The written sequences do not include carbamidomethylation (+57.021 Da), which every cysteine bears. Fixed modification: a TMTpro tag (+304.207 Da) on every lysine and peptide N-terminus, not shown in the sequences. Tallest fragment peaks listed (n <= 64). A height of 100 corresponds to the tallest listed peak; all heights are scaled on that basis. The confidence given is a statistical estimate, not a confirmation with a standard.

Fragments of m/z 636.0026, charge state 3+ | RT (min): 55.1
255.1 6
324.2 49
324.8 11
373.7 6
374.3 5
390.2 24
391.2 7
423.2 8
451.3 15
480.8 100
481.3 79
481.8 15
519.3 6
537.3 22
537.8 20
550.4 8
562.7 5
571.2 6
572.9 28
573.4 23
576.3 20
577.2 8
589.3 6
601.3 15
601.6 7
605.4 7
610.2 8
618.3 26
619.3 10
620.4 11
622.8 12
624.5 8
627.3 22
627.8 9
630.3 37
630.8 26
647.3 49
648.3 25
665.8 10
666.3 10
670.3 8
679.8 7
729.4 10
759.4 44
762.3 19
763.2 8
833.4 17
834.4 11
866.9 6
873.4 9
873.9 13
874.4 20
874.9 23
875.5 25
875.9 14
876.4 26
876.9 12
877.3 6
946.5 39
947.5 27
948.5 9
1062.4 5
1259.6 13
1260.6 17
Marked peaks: 390.2 y4, 519.3 y5, 576.3 y6, 762.3 y8, 833.4 y9, 946.5 y10, 1259.6 y13, 373.7 b4²⁺, 423.2 b5²⁺, 480.8 b6²⁺, 537.3 b7²⁺, 572.9 b8²⁺, 666.3 b10²⁺, 729.4 b4-NH3, 324.2 b3²⁺ or y7²⁺, 647.3 y7 or b3, 391.2 y4 isotope, 577.2 y6 isotope, 763.2 y8 isotope, 834.4 y9 isotope, 947.5 y10 isotope
Top candidate: RADVVDLADAGEAGSR - confident
Monoisotopic mass: 1904.9877 Da | Precursor mass error: -0.9 ppm | Matched intensity: 42% | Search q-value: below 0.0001 | Protein match: Transcriptional regulator, TetR family (KY5_7514, A0A291QLU7) | Neutral mass: 1904.986 Da

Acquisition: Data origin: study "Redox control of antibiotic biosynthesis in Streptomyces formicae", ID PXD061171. Sample species: Streptomyces formicae. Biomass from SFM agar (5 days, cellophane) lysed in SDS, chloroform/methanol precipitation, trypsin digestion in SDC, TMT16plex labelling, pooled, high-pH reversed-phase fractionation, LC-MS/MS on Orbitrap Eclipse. Enzyme: trypsin. Fragmentation: CID; instrument: Orbitrap Eclipse. Fragment masses are of low resolution, good to about 0.5 m/z.